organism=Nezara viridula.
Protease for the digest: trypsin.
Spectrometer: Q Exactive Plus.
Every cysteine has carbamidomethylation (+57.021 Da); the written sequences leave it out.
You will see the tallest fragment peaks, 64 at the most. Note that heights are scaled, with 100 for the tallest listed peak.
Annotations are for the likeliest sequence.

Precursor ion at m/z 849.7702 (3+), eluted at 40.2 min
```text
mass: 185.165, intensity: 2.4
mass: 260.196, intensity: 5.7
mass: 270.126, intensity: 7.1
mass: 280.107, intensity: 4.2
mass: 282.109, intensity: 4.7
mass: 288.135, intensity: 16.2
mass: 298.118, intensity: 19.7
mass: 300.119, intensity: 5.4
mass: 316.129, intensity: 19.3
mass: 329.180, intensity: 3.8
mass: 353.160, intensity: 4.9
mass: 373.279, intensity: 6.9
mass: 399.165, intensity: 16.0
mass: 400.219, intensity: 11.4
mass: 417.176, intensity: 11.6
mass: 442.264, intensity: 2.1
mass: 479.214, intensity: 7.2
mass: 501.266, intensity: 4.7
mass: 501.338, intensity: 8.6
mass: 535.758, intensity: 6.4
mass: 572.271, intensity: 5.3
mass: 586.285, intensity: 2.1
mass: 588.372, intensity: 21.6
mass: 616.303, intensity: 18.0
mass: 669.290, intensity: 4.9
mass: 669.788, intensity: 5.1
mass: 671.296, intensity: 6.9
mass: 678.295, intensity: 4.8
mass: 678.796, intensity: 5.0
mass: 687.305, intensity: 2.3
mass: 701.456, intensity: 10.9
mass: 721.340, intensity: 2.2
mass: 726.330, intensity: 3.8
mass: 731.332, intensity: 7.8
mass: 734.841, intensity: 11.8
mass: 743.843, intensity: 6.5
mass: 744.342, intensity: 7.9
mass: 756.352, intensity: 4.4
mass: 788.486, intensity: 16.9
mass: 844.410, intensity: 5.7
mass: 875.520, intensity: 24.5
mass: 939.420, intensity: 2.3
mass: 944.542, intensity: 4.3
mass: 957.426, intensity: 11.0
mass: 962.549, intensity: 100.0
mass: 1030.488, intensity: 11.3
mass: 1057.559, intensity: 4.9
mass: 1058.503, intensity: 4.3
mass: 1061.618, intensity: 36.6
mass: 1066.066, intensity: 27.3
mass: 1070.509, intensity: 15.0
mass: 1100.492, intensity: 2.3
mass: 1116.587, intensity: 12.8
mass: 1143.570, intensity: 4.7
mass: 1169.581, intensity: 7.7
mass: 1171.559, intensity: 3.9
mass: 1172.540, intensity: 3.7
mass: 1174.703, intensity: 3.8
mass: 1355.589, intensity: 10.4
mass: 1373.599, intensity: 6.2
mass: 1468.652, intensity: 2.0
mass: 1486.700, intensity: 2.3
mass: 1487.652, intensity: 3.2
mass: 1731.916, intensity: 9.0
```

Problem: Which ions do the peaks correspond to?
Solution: {"y2": 260.196, "a2": 288.135, "b2-H2O": 298.118, "b2": 316.129, "int ISGA": 329.180, "y3": 373.279, "b3-H2O": 399.165, "int PSSK": 400.219, "b3": 417.176, "y5": 501.338, "y6": 588.372, "b13-H2O^2": 678.295, "b13-NH3^2": 678.796, "b13^2": 687.305, "y7": 701.456, "b14-H2O^2": 734.841, "b14^2": 743.843, "b14^2 iso1": 744.342, "y8": 788.486, "y9": 875.520, "y10-H2O": 944.542, "y10": 962.549, "y22-NH3^2": 1057.559, "y11": 1061.618, "y22^2": 1066.066, "y23^2": 1116.587, "y12": 1174.703, "b13-H2O": 1355.589, "b13": 1373.599, "y18": 1731.916}

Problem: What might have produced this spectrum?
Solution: {"EWTPSSKPSGDSNLVSSSISGALIK": 0.99}

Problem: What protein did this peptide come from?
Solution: Prolyl-tRNA synthetase (NEZAVI_LOCUS3256, A0A9P0H018), residues 929 to 953.

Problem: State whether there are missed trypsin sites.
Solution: No missed cleavages.

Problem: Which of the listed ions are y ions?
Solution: y2, y3, y5, y6, y7, y8, y9, y10, y11, y12, y18, y22 and y23.